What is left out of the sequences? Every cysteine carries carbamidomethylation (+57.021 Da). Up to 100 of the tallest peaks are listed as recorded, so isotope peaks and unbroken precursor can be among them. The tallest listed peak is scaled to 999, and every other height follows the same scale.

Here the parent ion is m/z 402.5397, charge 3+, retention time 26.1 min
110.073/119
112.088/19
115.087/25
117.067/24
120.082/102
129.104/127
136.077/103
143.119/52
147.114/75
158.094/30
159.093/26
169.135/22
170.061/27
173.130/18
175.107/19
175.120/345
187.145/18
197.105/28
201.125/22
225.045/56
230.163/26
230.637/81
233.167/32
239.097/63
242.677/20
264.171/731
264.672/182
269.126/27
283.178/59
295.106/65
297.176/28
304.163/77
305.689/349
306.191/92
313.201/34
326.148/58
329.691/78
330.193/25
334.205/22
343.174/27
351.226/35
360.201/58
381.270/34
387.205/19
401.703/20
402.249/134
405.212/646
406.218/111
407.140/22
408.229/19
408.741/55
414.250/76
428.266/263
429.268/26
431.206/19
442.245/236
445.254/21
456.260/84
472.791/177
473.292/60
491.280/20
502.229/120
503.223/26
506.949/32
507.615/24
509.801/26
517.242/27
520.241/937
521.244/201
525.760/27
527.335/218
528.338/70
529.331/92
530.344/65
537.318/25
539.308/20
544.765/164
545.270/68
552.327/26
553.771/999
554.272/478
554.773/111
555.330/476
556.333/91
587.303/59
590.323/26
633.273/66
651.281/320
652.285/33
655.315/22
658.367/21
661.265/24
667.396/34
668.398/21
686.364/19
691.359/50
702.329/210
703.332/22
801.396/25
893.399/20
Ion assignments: 175.12 y1; 304.16 y2; 405.21 y3; 520.24 y4; 651.28 y5; 326.15 y5²⁺; 313.20 b2; 442.25 b3; 555.33 b4; 686.36 b5; 801.40 b6; 158.09 y1-NH3; 387.21 y3-H2O; 502.23 y4-H2O; 633.27 y5-H2O; 537.32 b4-H2O; 129.10 a1; 414.25 a3; 527.34 a4; 112.09 imm(R-NH3); 406.22 y3 13C; 521.24 y4 13C; 528.34 a4 13C; 556.33 b4 13C; 652.29 y5 13C
Candidate sequences:
1) [+43.0058]-IREIMDTER 99%
PTMs: carbamylation on the N-terminus
Formula: C48H84N16O18S
Precursor mass error: +8.5 ppm
Source protein: Spermatogenesis-associated protein 13 (SPATA13, Q96N96)
Location: 245-253
Stretches of unproven order: I1-R2

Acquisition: The sample under study is from Homo sapiens. Fragment ions were generated by HCD.